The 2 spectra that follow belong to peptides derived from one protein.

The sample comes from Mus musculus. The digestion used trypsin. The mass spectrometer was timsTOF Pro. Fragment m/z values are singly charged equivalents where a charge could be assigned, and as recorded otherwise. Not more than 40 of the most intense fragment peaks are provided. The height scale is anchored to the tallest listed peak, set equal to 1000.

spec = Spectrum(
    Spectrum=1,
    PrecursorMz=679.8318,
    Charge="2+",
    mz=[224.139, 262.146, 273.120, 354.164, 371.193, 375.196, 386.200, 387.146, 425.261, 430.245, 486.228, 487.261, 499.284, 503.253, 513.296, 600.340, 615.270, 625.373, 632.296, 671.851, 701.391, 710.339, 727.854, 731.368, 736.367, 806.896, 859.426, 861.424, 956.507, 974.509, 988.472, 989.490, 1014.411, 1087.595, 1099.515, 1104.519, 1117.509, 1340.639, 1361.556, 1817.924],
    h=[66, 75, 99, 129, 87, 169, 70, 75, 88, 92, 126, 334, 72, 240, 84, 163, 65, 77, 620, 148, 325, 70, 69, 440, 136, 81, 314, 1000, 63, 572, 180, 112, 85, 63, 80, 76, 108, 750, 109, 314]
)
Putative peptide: QLEEQVEQEAR - very strong
Peak assignments: 375.196 -> y3 | 503.253 -> y4 | 632.296 -> y5 | 731.368 -> y6 | 859.426 -> y7 | 988.472 -> y8 | 1117.509 -> y9 | 371.193 -> b3 | 486.228 -> y4-17 | 615.270 -> y5-17 | 1099.515 -> y9-18 | 224.139 -> b2-18 | 354.164 -> b3-17 | 710.339 -> b6-17

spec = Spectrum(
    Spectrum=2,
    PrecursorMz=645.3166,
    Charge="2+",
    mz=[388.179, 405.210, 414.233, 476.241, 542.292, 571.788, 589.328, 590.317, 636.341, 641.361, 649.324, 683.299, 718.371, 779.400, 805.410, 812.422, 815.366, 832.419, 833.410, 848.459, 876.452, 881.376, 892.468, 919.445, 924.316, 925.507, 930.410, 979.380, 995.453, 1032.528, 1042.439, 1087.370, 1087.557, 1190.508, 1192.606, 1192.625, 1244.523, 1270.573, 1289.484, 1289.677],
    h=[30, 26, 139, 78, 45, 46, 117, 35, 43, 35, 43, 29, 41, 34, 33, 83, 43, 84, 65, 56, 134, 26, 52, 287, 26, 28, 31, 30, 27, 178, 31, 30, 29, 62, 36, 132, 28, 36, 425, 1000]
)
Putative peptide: EQLSNELATER - very strong
Peak assignments: 405.210 -> y3 | 476.241 -> y4 | 589.328 -> y5 | 718.371 -> y6 | 832.419 -> y7 | 919.445 -> y8 | 1032.528 -> y9 | 388.179 -> y3-17 | 571.788 -> y10-18^2+ | 683.299 -> b6-18

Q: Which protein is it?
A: Myosin-11 (Myh11, O08638).